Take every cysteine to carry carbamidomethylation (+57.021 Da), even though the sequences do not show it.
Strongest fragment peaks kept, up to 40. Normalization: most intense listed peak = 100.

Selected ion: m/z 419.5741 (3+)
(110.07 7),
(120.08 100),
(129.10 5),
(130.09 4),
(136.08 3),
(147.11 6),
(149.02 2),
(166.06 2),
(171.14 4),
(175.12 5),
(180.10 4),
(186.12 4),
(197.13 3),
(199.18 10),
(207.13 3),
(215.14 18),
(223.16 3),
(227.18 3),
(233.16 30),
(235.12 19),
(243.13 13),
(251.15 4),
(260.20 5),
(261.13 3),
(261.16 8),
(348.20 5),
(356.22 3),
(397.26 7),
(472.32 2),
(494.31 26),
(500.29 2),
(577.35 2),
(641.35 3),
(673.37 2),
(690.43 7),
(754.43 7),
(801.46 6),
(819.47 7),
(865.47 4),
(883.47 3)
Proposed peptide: FLLELM[+15.9949]PHIK
Match probability: 99%
Mods: oxidation on M6
Theoretical neutral mass: 1255.6999 Da
Error: +0.5 ppm
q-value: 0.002
Precursor neutral mass: 1255.700 Da
Order taken from the database: F1-L2
Fragment assignments:
110.07: immonium H
120.08: immonium F
129.10: y1-H2O
130.09: y1-NH3
147.11: y1
199.18: int. LL-CO
207.13: int. PH-CO
215.14: int. LE-CO
223.16: int. HI-CO
227.18: int. LL
233.16: a2
235.12: int. PH
243.13: int. LE
251.15: int. HI
260.20: y2
261.13: int. LM[+15.9949]
261.16: b2
348.20: int. PHI
356.22: int. LLE
397.26: y3
494.31: y4
577.35: y5-CH4SO
641.35: y5
690.43: y6-CH4SO
754.43: y6
819.47: y7-CH4SO
865.47: y7-H2O
883.47: y7

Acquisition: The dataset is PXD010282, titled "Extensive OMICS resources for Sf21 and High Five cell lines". Organisms in this study: Spodoptera frugiperda and Trichoplusia ni. Sample conditions: strain: Sf21; material: cells; extract: tryptic peptides, high pH reversed-phase prefractionated; method: MaxQuant Andromeda peak list, HCD FTMS. The peptides come from proteins digested with trypsin. Charge deconvolution was applied to those fragments whose charge was readable.